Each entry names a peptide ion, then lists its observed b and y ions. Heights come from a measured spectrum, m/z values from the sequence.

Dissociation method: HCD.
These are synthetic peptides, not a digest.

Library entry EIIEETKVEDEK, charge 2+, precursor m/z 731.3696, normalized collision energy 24
147.113	128	y1
243.134	435	b2
276.155	788	y2
356.218	136	b3
391.182	137	y3
485.261	74	b4
520.225	103	y4
553.764	98	y9^2
610.306	999	y10^2
614.303	90	b5
619.293	139	y5
666.848	115	y11^2
715.351	85	b6
747.388	125	y6
843.446	35	b7
848.436	240	y7
942.514	96	b8
977.479	259	y8
1071.557	132	b9
1106.521	559	y9
1186.584	801	b10
1219.605	445	y10
1315.626	74	b11

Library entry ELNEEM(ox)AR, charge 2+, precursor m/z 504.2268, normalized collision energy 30
175.119	159	y1
243.134	219	b2
246.156	328	y2
357.177	24	b3
383.163	174	y6^2
393.191	449	y3
439.705	48	y7^2
486.219	58	b4
522.234	798	y4
615.262	44	b5
651.277	542	y5
765.320	999	y6
878.404	13	y7

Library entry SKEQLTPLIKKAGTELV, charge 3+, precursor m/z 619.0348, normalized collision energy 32
118.086	942	y1
216.134	914	b2
231.170	999	y2
344.187	285	b6^2
345.177	399	b3
392.714	184	b7^2
473.235	299	b4
584.869	396	y11^2
586.320	373	b5
687.367	555	b6
691.935	86	y13^2
717.414	264	y7
748.446	141	b14^2
755.964	152	y14^2
812.967	479	b15^2
820.485	654	y15^2
845.509	332	y8
869.509	261	b16^2
897.504	285	b8
958.593	172	y9
1010.588	151	b9
1168.730	347	y11
1269.778	92	y12

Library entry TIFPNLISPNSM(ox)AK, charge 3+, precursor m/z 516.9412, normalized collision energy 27
215.139	486	b2
332.160	999	y6^2
375.676	356	y7^2
566.260	178	y5
573.303	263	b5
594.308	146	y11^2
663.313	705	y6
667.842	290	y12^2
686.387	700	b6
750.345	659	y7
863.429	163	y8

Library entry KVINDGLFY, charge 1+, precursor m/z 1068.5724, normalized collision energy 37
182.081	262	y1
228.171	579	b2
329.150	979	y2
341.255	999	b3
442.234	167	y3
455.298	251	b4
499.255	212	y4
570.325	351	b5
627.346	384	b6
740.430	336	b7

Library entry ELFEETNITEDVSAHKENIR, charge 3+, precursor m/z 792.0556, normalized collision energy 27
243.134	559	b2
390.202	89	b3
398.725	52	y6^2
402.246	41	y3
477.759	60	y8^2
519.245	83	b4
527.294	122	y9^2
531.289	40	y4
584.807	88	y10^2
648.288	43	b5
649.328	145	y11^2
659.383	64	y5
699.852	654	y12^2
756.394	343	y13^2
796.442	67	y6
813.416	607	y14^2
863.940	999	y15^2
928.461	966	y16^2
954.512	89	y8
976.462	51	b8
992.982	812	y17^2
1053.580	51	y9
1066.516	895	y18^2
1168.607	58	y10
1398.697	72	y12

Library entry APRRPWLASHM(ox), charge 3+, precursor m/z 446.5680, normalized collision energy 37
166.053	403	y1
169.097	26	b2
241.153	96	b4^2
303.112	63	y2
325.198	56	b3
382.719	79	b6^2
390.144	35	y3
439.261	206	b7^2
461.181	27	y4
474.780	372	b8^2
481.299	53	b4
518.296	999	b9^2
574.265	16	y5
586.825	127	b10^2
764.431	16	b6
877.516	17	b7
1035.585	31	b9